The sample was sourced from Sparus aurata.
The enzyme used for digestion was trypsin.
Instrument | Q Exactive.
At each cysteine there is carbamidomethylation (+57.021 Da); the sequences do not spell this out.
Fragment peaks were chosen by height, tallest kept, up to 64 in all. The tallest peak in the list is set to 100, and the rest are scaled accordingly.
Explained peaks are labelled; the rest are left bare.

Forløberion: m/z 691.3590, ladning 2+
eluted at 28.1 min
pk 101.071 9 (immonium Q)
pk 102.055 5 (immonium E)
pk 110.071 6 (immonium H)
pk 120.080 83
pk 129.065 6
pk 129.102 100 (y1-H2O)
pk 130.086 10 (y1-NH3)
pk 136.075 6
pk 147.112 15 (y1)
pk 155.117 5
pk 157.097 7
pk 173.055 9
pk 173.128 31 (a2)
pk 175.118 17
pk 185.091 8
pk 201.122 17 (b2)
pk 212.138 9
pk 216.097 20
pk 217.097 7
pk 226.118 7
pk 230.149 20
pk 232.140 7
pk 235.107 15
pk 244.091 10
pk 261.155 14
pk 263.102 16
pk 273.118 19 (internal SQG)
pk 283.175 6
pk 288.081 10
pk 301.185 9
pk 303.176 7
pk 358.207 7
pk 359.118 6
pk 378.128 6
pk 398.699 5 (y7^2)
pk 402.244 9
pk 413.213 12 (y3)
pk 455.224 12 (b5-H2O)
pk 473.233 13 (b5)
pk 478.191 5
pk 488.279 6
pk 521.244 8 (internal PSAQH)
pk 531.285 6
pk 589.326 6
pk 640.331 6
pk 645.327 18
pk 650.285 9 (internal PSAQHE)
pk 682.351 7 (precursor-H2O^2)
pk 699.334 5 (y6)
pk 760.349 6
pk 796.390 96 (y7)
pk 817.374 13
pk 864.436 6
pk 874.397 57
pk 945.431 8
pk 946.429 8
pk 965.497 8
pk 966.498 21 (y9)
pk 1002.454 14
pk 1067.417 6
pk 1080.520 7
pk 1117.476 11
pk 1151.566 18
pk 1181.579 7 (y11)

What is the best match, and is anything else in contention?
SLSQGIPSAQHEK
Confidence in the match: 95%
Next best: nothing close
Probable second peptide in the scan: TKADTFQTNINK (2+, m/z 690.86): b2 230.149, y2 261.155, b3 301.185, y4 488.279, y5 589.326, y8 965.497, y9 1080.520, y10 1151.566